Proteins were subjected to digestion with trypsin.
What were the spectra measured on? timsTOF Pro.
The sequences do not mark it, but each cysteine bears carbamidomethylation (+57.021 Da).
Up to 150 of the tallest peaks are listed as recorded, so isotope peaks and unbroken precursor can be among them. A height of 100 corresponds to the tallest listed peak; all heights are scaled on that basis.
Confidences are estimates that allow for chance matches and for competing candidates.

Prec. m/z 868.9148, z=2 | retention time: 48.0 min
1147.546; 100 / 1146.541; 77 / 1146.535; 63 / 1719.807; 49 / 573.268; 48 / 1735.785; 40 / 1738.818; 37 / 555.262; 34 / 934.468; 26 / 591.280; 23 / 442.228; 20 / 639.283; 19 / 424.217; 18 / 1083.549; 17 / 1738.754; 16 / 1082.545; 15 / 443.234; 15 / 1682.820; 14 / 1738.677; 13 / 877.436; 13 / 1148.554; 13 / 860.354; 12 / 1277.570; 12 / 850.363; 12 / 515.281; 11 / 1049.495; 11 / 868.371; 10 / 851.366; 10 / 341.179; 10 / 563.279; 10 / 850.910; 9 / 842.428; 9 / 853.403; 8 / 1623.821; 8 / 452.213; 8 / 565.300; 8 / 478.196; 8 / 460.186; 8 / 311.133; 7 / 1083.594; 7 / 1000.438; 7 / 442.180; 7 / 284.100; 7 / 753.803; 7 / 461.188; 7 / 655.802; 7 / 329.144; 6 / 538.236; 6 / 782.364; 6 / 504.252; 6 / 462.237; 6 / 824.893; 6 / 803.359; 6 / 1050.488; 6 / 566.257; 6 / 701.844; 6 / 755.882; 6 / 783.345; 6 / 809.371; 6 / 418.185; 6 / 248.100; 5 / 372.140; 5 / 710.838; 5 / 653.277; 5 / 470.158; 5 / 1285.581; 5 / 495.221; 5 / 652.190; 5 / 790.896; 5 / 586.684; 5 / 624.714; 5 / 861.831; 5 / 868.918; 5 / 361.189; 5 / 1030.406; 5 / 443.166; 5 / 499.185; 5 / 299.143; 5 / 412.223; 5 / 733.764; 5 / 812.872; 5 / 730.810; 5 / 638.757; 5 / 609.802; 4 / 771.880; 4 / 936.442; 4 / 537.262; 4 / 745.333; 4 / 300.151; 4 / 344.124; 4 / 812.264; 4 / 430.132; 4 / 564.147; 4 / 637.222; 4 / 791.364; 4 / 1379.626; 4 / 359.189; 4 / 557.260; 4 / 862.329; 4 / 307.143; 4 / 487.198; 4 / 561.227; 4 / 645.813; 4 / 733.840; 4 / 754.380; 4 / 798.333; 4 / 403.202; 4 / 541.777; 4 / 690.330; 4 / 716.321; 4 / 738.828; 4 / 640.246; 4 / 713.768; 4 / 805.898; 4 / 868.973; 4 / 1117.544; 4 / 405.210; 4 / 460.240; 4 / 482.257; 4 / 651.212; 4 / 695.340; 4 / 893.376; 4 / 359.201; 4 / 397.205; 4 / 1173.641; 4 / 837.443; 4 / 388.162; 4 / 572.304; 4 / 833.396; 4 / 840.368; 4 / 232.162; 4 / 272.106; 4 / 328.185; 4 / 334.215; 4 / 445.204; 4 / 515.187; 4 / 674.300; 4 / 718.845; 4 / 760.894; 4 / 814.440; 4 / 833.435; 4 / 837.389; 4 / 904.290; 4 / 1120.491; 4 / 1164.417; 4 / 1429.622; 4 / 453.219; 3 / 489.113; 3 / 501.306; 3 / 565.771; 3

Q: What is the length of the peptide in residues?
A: Length: 17 residues.

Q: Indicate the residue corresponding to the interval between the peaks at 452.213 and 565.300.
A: That is a gap of 113.087, so it matches leucine or isoleucine (L/I) (residue mass 113.084).

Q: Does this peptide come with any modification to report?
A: Yes. Modification(s): oxidation on M16.

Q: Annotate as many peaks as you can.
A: 341.179 b4-18, 344.124 internal-MPD, 359.189 b4, 442.228 b5-18, 452.213 y4, 453.219 y4 iso1, 460.240 b5, 495.221 internal-PDGPQ, 565.300 y5, 573.268 b6-18, 591.280 b6, 639.283 y12(2+), 803.359 b8, 877.436 y8, 934.468 y9, 1049.495 y10, 1082.545 y11-64, 1083.549 y11-64 iso1, 1146.541 y11, 1147.546 y11 iso1, 1148.554 y11 iso2, 1277.570 y12, 1285.581 b13

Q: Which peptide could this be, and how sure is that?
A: SALSTMPDGPQSLSAM[Oxidation]K (confidence 99%)

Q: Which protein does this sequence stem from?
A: Complement C5-like (LOC113080102, A0A6P6NJ04, Carassius auratus), residues 302 to 318; number of other genes with the same peptide: 6.

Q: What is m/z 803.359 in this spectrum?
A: m/z 803.359 corresponds to b8, i.e. the first 8 residues (SALSTMPD), charge 1+.

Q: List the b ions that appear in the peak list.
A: b4, b5, b6, b8 and b13.